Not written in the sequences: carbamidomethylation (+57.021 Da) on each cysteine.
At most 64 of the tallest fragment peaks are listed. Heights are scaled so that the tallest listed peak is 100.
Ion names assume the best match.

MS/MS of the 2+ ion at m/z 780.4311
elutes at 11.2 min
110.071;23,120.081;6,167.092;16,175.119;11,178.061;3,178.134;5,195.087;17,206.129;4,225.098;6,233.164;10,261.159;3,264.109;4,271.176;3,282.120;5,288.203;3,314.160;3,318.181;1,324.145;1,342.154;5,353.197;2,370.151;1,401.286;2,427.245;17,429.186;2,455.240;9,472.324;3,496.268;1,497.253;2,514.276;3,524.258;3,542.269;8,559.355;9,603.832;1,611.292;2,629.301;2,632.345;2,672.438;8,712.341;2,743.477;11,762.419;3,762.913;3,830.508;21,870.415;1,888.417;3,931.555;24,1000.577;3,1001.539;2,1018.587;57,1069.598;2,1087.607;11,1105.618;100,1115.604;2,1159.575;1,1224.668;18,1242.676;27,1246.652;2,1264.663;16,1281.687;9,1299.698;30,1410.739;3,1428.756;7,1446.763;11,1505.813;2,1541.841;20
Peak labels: 175.119 = y1 +R | 288.203 = y2 +L | 401.286 = y3 +I | 472.324 = y4 +A | 559.355 = y5 +S | 672.438 = y6 +L | 743.477 = y7 +A | 830.508 = y8 +S | 931.555 = y9 +T | 1018.587 = y10 +S | 1105.618 = y11 +S | 1242.676 = y12 +H | 1299.698 = y13 +G | 1446.763 = y14 +F | 261.159 = b2 +LF | 318.181 = b3 +G | 455.240 = b4 +H | 542.269 = b5 +S | 629.301 = b6 +S | 888.417 = b9 +TSA | 1159.575 = b12 +LSA | 271.176 = y2-NH3 | 1000.577 = y10-H2O | 1087.607 = y11-H2O | 1224.668 = y12-H2O | 1281.687 = y13-H2O | 1428.756 = y14-H2O | 524.258 = b5-H2O | 611.292 = b6-H2O | 712.341 = b7-H2O | 870.415 = b9-H2O | 233.164 = a2 | 427.245 = a4 | 514.276 = a5 | 167.092 = internal GH-CO | 195.087 = internal GH | 225.098 = internal HS | 264.109 = internal GHS-H2O | 282.120 = internal GHS | 342.154 = internal FGH | 429.186 = internal FGHS | 110.071 = Imm-H | 120.081 = Imm-F
Ranking:
1) LFGHSSTSALSAILR, very strong
Mods: none | Molecular formula: C69H114N20O21 | Share of listed intensity explained: 86% | Bonds covered: 14 of 14 | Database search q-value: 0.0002 | Order not fixed by the main ion series: none

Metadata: The sample: material: cells. Digestion was done with trypsin. The spectra were recorded on Orbitrap Fusion Lumos.